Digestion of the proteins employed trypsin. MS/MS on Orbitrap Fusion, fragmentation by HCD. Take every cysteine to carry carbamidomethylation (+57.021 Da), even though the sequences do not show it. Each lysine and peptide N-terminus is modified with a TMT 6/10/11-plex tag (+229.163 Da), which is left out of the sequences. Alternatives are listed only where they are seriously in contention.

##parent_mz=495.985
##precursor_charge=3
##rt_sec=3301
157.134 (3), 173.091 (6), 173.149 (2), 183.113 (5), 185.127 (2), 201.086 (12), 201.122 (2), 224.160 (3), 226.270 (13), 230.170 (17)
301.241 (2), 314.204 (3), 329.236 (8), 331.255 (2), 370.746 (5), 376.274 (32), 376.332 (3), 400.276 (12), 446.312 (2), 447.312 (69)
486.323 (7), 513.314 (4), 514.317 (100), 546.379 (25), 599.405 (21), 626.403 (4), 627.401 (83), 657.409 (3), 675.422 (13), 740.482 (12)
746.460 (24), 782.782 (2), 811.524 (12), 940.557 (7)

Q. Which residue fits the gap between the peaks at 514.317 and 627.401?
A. A gap of 113.084 fits leucine or isoleucine (L/I), residue mass 113.084.

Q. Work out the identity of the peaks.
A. 376.274 y1; 447.312 y2; 224.160 y2^2; 546.379 y3; 675.422 y4; 746.460 y5; 329.236 b1; 400.276 b2; 514.317 b3; 627.401 b4; 740.482 b5; 811.524 b6; 940.557 b7; 657.409 y4-H2O; 301.241 a1; 486.323 a3; 599.405 a4; 157.134 int(IA-CO); 173.091 int(AE-CO); 185.127 int(IA); 201.086 int(AE); 230.170 whole tag

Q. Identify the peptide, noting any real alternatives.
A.
1) VANIIAEVAK (99%)

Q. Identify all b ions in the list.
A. b1, b2, b3, b4, b5, b6 and b7.

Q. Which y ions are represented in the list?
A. y1, y2, y3, y4 and y5.

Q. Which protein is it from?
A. Rap1 GTPase-GDP dissociation stimulator 1 (RAP1GDS1, P52306), residues 68 to 77.

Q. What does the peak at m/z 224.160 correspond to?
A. The peak at m/z 224.160 is the ion y2^2, which here means the last 2 residues (AK), charge 2+.